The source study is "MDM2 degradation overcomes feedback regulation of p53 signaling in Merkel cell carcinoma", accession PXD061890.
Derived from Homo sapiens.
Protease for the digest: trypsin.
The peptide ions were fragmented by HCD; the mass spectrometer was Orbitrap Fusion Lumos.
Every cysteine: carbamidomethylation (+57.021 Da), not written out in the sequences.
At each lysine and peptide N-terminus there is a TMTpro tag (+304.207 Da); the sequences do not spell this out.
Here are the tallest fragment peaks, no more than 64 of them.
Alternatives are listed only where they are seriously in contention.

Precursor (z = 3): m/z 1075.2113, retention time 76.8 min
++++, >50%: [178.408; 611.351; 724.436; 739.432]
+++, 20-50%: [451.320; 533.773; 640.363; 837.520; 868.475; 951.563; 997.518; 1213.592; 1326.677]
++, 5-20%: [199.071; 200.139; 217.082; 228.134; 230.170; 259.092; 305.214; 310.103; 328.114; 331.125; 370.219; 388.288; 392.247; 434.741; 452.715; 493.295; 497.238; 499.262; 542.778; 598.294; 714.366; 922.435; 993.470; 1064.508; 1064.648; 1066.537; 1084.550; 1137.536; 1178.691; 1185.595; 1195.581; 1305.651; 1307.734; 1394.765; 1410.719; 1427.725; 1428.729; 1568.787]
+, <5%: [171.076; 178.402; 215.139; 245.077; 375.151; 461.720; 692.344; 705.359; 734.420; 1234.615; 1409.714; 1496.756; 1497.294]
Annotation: 199.071 = int(ES-H2O); 200.139 = int(NL-CO); 215.139 = int(LT); 217.082 = int(ES); 228.134 = int(NL); 245.077 = int(DE); 259.092 = int(EE); 305.214 = tag ion; 331.125 = int(SEN); 375.151 = int(TSAD); 392.247 = b1; 451.320 = y1; 493.295 = b2; 611.351 = y2; 640.363 = b3; 724.436 = y3; 739.432 = b4; 837.520 = y4; 868.475 = b5; 951.563 = y5; 997.518 = b6; 1064.648 = y6; 1066.537 = b7-H2O; 1084.550 = b7; 1178.691 = y7; 1185.595 = a8; 1195.581 = b8-H2O; 1213.592 = b8; 1307.734 = y8; 1326.677 = b9; 1394.765 = y9; 1409.714 = b10-H2O; 1410.719 = b10-H2O M+1; 1427.725 = b10; 1428.729 = b10 M+1; 1496.756 = b11-H2O
Leading candidate: STFVEESELTSADESENLNILCK
Reliability: 99%
Alternatives: none found
Modifications: only the fixed ones
Calculated mass: 3222.6099 Da
Cleavages seen: 19 of 22
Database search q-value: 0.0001
Protein match: NEDD4-binding protein 2 (N4BP2, Q86UW6)
Residues: 1075-1097
Taxon: Homo sapiens
Order not shown by the fragments: S11-E14